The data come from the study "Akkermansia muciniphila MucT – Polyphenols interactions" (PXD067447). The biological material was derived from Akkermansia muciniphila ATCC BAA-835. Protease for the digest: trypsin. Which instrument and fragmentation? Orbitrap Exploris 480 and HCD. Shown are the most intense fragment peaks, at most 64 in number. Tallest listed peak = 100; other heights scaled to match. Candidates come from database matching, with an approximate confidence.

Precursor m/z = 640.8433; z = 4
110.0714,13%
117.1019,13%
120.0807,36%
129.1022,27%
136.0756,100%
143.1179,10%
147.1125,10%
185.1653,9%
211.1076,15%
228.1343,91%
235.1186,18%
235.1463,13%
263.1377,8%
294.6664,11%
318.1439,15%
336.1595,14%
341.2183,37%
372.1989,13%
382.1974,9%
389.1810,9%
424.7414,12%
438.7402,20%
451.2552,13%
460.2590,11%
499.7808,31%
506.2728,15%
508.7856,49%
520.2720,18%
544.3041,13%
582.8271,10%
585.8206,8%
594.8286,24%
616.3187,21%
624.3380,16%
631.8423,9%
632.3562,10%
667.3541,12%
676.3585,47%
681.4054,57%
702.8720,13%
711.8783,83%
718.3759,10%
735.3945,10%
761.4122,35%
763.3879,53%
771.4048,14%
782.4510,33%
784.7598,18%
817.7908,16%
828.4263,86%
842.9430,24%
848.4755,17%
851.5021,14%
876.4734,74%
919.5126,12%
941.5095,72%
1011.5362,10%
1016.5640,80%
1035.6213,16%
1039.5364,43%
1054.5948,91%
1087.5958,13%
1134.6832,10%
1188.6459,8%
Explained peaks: imm H = 110.0714; imm F = 120.0807; imm Y = 136.0756; internal PH = 235.1186; internal YV-28 = 235.1463; internal YV = 263.1377; b3 = 372.1989; b6^2+ = 382.1974; b7^2+ = 438.7402; y8-18^2+ = 451.2552; y8^2+ = 460.2590; y9-18^2+ = 499.7808; y9^2+ = 508.7856; b8^2+ = 520.2720; y10^2+ = 544.3041; y11-18^2+ = 585.8206; y11^2+ = 594.8286; b5 = 616.3187; y12-18^2+ = 667.3541; y12^2+ = 676.3585; y6 = 681.4054; y13-18^2+ = 702.8720; y13^2+ = 711.8783; a6 = 735.3945; y14^2+ = 761.4122; b6 = 763.3879; y7 = 782.4510; y15^2+ = 842.9430; a7 = 848.4755; b7 = 876.4734; y8 = 919.5126; a8 = 1011.5362; y9 = 1016.5640; b8 = 1039.5364; y10 = 1087.5958; y11 = 1188.6459
Ranked matches: {"SRQPFFLYVAYTAPHTPLQAPR": "confident, 99%"}
Theoretical neutral mass: 2559.3387 Da; Error: +2.1 ppm; Intensity explained: 61%; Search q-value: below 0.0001; Organism: Akkermansia muciniphila; Measured neutral mass: 2559.344 Da
Apparently also in the isolation window: VQIIGFGTFATK (2+), giving y1 = 147.1125; b2 = 228.1343; b3 = 341.2183; y6 = 624.3380; y7 = 771.4048; y8 = 828.4263; y9 = 941.5095; y10 = 1054.5948